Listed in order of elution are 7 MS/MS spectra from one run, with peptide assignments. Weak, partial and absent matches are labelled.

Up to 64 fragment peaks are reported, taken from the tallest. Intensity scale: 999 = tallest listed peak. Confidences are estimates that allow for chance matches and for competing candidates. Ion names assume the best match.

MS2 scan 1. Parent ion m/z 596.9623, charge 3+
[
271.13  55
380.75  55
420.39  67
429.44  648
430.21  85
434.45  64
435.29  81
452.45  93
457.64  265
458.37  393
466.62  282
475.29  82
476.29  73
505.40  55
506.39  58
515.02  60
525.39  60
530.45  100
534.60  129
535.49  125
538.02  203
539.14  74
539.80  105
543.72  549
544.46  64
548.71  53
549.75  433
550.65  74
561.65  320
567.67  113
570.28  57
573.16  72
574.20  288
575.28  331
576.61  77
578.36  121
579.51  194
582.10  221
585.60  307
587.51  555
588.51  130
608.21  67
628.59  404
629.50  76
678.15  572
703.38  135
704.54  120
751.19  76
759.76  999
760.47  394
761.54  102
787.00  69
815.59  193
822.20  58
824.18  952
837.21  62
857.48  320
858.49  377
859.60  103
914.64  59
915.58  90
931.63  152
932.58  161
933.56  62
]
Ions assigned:
m/z 475.29: y4+
m/z 574.20: y5+
m/z 703.38: y6+
m/z 760.47: y7+
m/z 380.75: y7++
m/z 857.48: y8+
m/z 429.44: y8++
m/z 678.15: y12++
m/z 759.76: y13++
m/z 824.18: y14++
m/z 549.75: y14+++
m/z 271.13: b3+
m/z 434.45: b4+
m/z 932.58: b8+
m/z 466.62: b8++
m/z 543.72: b10++
m/z 822.20: b15++
m/z 761.54: y7+ M+1
m/z 933.56: b8+ M+1
Match: AAQYVRQN(+0.98)PGEVC(+57.02)PAK - toss-up, 45% / AAQYVRQ(+0.98)NPGEVC(+57.02)PAK - toss-up, 45% / AAQ(+0.98)YVRQNPGEVC(+57.02)PAK - long shot, 5%

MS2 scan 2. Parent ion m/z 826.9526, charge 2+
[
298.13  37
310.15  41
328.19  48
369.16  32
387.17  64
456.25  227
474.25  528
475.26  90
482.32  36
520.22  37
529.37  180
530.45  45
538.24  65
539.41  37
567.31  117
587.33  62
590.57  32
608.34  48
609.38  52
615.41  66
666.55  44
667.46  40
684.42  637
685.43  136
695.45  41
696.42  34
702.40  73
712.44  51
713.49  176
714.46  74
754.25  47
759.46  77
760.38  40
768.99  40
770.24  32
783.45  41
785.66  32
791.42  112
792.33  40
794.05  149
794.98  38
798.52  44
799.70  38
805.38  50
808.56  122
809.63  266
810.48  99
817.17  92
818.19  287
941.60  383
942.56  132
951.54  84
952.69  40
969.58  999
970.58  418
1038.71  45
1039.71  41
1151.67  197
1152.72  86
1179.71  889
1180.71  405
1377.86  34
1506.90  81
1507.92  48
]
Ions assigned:
m/z 474.25: y4+
m/z 684.42: y6+
m/z 951.54: y9+
m/z 1038.71: y10+
m/z 615.41: b6+
m/z 702.40: b7+
m/z 759.46: b8+
m/z 969.58: b10+
m/z 1179.71: b12+
m/z 1377.86: b14+
m/z 1506.90: b15+
m/z 456.25: y4-H2O+
m/z 941.60: a10+
m/z 1151.67: a12+
m/z 818.19: precursor-H2O++
m/z 475.26: y4+ M+1
m/z 760.38: b8+ M+1
m/z 952.69: y9+ M+1
m/z 970.58: b10+ M+1
m/z 1180.71: b12+ M+1
m/z 1507.92: b15+ M+1
Match: (+57.02)-RSGASVSGPIPLPTEK - toss-up, 50% / none of these - toss-up, 50%

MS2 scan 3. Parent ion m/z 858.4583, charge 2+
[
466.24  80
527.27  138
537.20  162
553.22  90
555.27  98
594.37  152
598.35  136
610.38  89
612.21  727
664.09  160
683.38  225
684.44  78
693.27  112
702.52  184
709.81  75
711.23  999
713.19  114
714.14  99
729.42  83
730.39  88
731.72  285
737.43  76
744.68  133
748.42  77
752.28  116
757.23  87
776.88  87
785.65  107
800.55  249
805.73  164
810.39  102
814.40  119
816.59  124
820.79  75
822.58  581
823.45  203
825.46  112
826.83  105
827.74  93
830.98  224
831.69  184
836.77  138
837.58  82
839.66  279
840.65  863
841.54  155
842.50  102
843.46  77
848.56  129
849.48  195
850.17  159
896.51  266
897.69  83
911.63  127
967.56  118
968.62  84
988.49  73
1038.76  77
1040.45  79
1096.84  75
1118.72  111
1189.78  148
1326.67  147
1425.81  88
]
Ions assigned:
m/z 527.27: y5+
m/z 598.35: y6+
m/z 711.23: y7+
m/z 810.39: y8+
m/z 911.63: y9+
m/z 610.38: y12++
m/z 1118.72: b10+
m/z 1189.78: b11+
m/z 1326.67: b12+
m/z 1425.81: b13+
m/z 594.37: b5-NH3+
m/z 988.49: b9-NH3+
m/z 849.48: precursor-H2O++
Match: (+26.02)-VELENGHTVLAHVSGK - likely, 80% / none of these - long shot, 20%

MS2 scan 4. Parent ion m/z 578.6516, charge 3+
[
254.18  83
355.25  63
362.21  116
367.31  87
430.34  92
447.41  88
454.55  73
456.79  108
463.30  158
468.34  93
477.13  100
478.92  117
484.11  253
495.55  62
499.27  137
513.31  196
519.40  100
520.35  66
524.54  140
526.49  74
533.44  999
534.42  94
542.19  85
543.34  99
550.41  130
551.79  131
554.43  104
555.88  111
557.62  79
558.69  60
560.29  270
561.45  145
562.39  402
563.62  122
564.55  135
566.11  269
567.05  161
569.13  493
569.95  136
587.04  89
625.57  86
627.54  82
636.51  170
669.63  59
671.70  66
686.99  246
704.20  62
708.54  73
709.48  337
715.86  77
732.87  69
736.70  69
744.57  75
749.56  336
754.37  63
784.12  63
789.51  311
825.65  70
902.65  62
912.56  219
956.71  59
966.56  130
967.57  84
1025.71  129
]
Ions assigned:
m/z 362.21: y3+
m/z 463.30: y4+
m/z 562.39: y5+
m/z 709.48: y6+
m/z 355.25: y6++
m/z 625.57: b6+
m/z 912.56: b8+
m/z 456.79: b8++
m/z 1025.71: b9+
m/z 513.31: b9++
m/z 587.04: b10++
m/z 636.51: b11++
m/z 686.99: b12++
m/z 550.41: b5-H2O+
m/z 627.54: b11-H2O++
Match: KVQLVGDD(+57.02)LFVTNTK - long shot, 20% / KVQLVGD(+57.02)DLFVTNTK - long shot, 20% / (+57.02)-KVQLVGDDLFVTNTK - long shot, 20% / K(+57.02)VQLVGDDLFVTNTK - long shot, 5% / none of these - long shot, 35%

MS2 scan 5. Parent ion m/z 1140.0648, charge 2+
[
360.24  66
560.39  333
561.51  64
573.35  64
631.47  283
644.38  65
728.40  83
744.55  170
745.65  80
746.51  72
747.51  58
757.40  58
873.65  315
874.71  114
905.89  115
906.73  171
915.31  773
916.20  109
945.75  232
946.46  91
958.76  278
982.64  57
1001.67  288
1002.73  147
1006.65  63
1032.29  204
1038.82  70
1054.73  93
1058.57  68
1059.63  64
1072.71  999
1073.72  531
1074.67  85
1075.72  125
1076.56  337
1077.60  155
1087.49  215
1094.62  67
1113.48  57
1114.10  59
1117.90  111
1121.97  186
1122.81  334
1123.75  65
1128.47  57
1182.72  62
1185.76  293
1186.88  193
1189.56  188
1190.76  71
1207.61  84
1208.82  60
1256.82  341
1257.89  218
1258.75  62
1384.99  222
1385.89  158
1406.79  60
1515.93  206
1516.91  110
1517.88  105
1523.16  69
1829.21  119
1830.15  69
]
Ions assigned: no assignments
Match: none found

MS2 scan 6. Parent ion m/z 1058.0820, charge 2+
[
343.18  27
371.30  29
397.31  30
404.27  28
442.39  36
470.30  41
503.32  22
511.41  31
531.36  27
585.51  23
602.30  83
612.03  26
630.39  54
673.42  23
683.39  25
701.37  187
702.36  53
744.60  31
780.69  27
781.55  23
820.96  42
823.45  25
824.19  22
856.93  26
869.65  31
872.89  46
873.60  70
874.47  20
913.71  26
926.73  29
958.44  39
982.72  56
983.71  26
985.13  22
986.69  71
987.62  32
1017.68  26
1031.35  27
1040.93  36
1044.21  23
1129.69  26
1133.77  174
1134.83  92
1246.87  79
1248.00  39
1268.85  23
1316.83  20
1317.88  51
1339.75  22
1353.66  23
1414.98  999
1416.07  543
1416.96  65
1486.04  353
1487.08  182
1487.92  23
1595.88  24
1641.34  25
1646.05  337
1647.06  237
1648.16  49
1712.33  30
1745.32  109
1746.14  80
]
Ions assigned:
m/z 404.27: y4+
m/z 744.60: y7+
m/z 873.60: y8+
m/z 986.69: y9+
m/z 1133.77: y10+
m/z 1246.87: y11+
m/z 1317.88: y12+
m/z 1414.98: y13+
m/z 1486.04: y14+
m/z 1646.05: y15+
m/z 371.30: b4+
m/z 470.30: b5+
m/z 630.39: b6+
m/z 701.37: b7+
m/z 869.65: b9+
m/z 982.72: b10+
m/z 1129.69: b11+
m/z 683.39: b7-H2O+
m/z 442.39: a5+
m/z 602.30: a6+
m/z 673.42: a7+
m/z 702.36: b7+ M+1
m/z 874.47: y8+ M+1
m/z 983.71: b10+ M+1
m/z 987.62: y9+ M+1
m/z 1134.83: y10+ M+1
m/z 1248.00: y11+ M+1
m/z 1416.07: y13+ M+1
m/z 1487.08: y14+ M+1
m/z 1647.06: y15+ M+1
Match: AEAVVC(+57.02)APALFLEK(+27.99)LASAVK - very likely, 85% / none of these - long shot, 15%

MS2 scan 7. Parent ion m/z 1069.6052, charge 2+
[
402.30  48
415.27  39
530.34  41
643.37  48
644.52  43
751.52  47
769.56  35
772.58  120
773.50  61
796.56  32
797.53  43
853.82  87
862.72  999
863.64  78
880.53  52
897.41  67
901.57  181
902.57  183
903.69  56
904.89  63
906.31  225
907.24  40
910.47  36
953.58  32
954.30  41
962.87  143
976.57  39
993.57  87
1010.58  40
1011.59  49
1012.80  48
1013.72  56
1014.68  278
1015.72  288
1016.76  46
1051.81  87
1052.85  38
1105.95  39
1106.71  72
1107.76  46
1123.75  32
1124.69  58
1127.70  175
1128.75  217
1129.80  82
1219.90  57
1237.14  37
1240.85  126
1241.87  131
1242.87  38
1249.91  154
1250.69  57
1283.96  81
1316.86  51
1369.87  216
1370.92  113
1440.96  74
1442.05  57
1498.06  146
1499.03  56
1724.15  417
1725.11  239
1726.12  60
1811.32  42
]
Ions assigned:
m/z 402.30: y4+
m/z 530.34: y5+
m/z 643.37: y6+
m/z 772.58: y7+
m/z 901.57: y8+
m/z 1014.68: y9+
m/z 1127.70: y10+
m/z 1240.85: y11+
m/z 1369.87: y12+
m/z 1440.96: y13+
m/z 1498.06: y14+
m/z 1724.15: y16+
m/z 862.72: y16++
m/z 906.31: y17++
m/z 962.87: y18++
m/z 415.27: b4+
m/z 769.56: b8+
m/z 1011.59: b10+
m/z 1124.69: b11+
m/z 853.82: y16-H2O++
m/z 953.58: y18-H2O++
m/z 751.52: b8-H2O+
m/z 880.53: b9-H2O+
m/z 993.57: b10-H2O+
m/z 1106.71: b11-H2O+
m/z 1219.90: b12-H2O+
m/z 773.50: y7+ M+1
m/z 1370.92: y12+ M+1
m/z 1442.05: y13+ M+1
m/z 1499.03: y14+ M+1
m/z 1725.11: y16+ M+1
Match: ITLSPEGAQ(+0.98)LLLEEIQAALK - toss-up, 50% / ITLSPEGAQLLLEEIQ(+0.98)AALK - long shot, 25% / none of these - long shot, 25%

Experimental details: The sample under study is from Bacillus subtilis subsp. subtilis str. 168. The peptides come from proteins digested with trypsin. The data were collected using CID fragmentation. The fragment scans are low resolution (about ±0.5 m/z).